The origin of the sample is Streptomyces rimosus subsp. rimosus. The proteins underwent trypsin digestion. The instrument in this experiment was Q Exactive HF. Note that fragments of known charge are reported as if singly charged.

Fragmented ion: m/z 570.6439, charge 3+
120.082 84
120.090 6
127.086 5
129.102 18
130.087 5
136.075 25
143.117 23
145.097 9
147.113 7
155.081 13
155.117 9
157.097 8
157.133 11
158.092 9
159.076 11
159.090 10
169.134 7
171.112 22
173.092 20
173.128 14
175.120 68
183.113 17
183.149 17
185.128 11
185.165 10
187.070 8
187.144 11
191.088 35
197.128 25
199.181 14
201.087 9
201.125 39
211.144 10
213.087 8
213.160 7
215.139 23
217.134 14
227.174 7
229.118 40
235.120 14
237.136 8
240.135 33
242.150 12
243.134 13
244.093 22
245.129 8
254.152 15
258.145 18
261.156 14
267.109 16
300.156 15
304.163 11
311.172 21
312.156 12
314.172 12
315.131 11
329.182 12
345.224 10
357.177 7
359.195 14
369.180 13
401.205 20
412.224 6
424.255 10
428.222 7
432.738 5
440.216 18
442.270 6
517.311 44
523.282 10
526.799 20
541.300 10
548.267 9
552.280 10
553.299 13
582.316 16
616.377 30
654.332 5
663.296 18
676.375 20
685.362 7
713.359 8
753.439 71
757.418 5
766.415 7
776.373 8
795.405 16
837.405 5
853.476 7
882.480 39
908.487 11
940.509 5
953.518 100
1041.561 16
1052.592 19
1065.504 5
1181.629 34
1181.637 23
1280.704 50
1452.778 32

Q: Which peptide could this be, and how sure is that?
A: GSLTAVEVAEHVTAGLR (confidence 99%)

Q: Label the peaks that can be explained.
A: 158.09 -> y(1)-NH3 | 175.12 -> y(1) | 240.14 -> b(3)-H2O | 242.15 -> internal AGL | 258.15 -> b(3) | 300.16 -> internal AVE | 329.18 -> internal VTAG | 345.22 -> y(3) | 359.20 -> b(4) | 401.21 -> internal TAVE | 412.22 -> b(5)-H2O | 432.74 -> y(8)-H2O²⁺ | 517.31 -> y(5) | 526.80 -> y(10)²⁺ | 582.32 -> y(11)-H2O²⁺ | 616.38 -> y(6) | 676.38 -> y(13)²⁺ | 753.44 -> y(7) | 757.42 -> b(8) | 882.48 -> y(8) | 953.52 -> y(9) | 1052.59 -> y(10) | 1181.63 -> y(11) | 1280.70 -> y(12) | 1452.78 -> y(14)

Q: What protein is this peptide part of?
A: Glycerate 2-kinase (garK, A0ABY3YVX4), residues 10 to 26.

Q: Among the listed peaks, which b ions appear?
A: b3, b4 and b8.

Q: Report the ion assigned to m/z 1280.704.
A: The m/z 1280.704 peak is y(12), meaning the last 12 residues (VEVAEHVTAGLR), charge 1+.

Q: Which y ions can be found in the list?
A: y1, y3, y5, y6, y7, y8, y9, y10, y11, y12, y13 and y14.